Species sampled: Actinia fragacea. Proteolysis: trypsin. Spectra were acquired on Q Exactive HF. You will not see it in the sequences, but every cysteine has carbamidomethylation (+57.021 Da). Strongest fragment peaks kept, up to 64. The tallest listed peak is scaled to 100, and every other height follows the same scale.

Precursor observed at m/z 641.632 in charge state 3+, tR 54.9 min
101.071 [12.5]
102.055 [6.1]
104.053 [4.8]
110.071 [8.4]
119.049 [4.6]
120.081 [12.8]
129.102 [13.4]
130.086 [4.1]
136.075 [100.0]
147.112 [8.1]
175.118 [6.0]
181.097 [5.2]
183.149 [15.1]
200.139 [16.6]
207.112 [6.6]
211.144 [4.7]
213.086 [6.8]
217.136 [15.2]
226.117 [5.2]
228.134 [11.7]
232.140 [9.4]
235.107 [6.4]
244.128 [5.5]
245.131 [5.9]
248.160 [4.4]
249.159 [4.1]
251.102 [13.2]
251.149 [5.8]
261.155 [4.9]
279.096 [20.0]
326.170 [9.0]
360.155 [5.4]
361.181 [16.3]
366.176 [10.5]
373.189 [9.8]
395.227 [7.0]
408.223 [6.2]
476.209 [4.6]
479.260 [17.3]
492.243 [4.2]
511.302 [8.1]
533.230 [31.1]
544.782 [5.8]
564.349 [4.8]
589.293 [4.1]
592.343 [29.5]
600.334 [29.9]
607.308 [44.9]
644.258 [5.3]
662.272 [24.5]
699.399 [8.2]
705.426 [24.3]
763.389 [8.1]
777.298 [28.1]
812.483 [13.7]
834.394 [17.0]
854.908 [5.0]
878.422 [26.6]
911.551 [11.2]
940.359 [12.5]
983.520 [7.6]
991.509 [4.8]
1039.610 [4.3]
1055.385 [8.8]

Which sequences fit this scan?
LHDLLLYDYDEGDEGR
Estimated confidence: 99%
Could also be: -

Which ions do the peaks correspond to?
y1	175.118
y2	232.140
y3	361.181
y3++	181.097
y4	476.209
y5	533.230
y6	662.272
y7	777.298
y8	940.359
y9	1055.385
b2	251.149
b3	366.176
b4	479.260
b5	592.343
b6	705.426
b8	983.520
y6-H2O	644.258
a5	564.349
YD-CO internal	251.102
YD internal	279.096
Imm-E	102.055
Imm-H	110.071
Imm-Y	136.075
Another precursor seems to contribute: NLDKEYAPIDGVPDFTK (3+, m/z 641.32): y1 147.112, b2 228.134, y2 248.160, y3 395.227, y5 607.308, b7 834.394, y8 878.422, y9 991.509